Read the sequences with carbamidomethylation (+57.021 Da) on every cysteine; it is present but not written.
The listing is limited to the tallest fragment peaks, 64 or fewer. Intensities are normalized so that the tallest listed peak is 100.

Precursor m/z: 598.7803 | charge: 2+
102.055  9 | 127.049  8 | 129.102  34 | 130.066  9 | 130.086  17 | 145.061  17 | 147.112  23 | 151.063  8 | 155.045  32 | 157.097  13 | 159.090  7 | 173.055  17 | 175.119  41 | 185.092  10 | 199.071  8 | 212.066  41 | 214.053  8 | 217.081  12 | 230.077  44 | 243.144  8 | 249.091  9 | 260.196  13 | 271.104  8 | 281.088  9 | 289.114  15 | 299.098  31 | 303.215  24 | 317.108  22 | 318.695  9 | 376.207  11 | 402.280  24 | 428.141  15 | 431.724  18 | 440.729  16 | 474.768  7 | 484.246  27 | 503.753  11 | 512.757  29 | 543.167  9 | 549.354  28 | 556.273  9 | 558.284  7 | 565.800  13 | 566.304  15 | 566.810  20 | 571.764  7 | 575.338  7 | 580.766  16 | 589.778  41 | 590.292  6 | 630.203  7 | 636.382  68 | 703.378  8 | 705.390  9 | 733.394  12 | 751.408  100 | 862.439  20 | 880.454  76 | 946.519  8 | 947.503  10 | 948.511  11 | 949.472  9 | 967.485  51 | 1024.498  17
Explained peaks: 175.119 = y1 +R | 303.215 = y2 +K | 402.280 = y3 +V | 549.354 = y4 +F | 636.382 = y5 +S | 318.695 = y5^2 | 751.408 = y6 +D | 376.207 = y6^2 | 880.454 = y7 +E | 440.729 = y7^2 | 967.485 = y8 +S | 484.246 = y8^2 | 1024.498 = y9 +G | 512.757 = y9^2 | 556.273 = y10^2 +S | 173.055 = b2 +[Formyl]-GS | 230.077 = b3 +G | 317.108 = b4 +S | 733.394 = y6-H2O | 862.439 = y7-H2O | 431.724 = y7-H2O^2 | 949.472 = y8-H2O | 503.753 = y9-H2O^2 | 155.045 = b2-H2O | 212.066 = b3-H2O | 299.098 = b4-H2O | 428.141 = b5-H2O | 543.167 = b6-H2O | 630.203 = b7-H2O | 145.061 = a2 | 289.114 = a4 | 589.778 = parent-H2O^2 | 199.071 = internal SE-H2O | 217.081 = internal SE | 102.055 = E immonium
Best candidate: [Formyl]-GSGSEDSFVKR, probability 0.90
Modified residues: formylation on the N-terminus | Chemical formula: C49H77N15O20 | Cleavages seen: 10 of 10 | Source protein: F(1)-ATPase inhibitor IF(1), mitochondrial (INH1, P01097) | Protein positions: 32-42 | Measured neutral mass: 1195.546 Da | Order not shown by the fragments: none

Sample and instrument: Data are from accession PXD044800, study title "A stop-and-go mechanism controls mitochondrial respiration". This sample is of Saccharomyces cerevisiae origin. Sample conditions: material: mitochondria. Cleaved with trypsin. The instrument used was Orbitrap Exploris 480.